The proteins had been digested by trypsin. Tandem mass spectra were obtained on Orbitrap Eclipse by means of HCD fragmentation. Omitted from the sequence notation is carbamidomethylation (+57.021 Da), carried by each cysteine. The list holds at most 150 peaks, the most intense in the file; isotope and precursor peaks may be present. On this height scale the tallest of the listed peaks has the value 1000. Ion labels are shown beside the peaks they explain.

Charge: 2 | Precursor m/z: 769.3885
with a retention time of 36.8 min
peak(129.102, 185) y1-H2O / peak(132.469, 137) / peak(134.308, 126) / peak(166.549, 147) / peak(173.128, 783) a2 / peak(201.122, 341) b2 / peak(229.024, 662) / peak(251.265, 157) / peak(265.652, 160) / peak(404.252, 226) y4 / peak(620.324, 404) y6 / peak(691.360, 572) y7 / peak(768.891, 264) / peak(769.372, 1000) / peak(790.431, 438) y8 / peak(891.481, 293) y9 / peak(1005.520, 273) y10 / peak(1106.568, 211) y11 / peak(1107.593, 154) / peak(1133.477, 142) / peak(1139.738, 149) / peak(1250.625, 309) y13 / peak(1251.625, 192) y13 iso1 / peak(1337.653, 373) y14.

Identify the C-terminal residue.
The residue is lysine (K).

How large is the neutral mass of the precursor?
1536.762 Da, which is the difference m/z − 1.00728 multiplied by 2.

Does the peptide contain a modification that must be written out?
Negative.

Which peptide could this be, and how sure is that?
SLSGSTNTVASEGVTK
Confidence: 99%

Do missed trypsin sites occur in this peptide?
Missed cleavages: none.

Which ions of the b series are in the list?
b2.

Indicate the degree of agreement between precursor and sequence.
-0.4 ppm, based on a calculated m/z of 769.3888.

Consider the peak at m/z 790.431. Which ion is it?
Peak m/z 790.431 -> y8: the last 8 residues (VASEGVTK), charge 1+.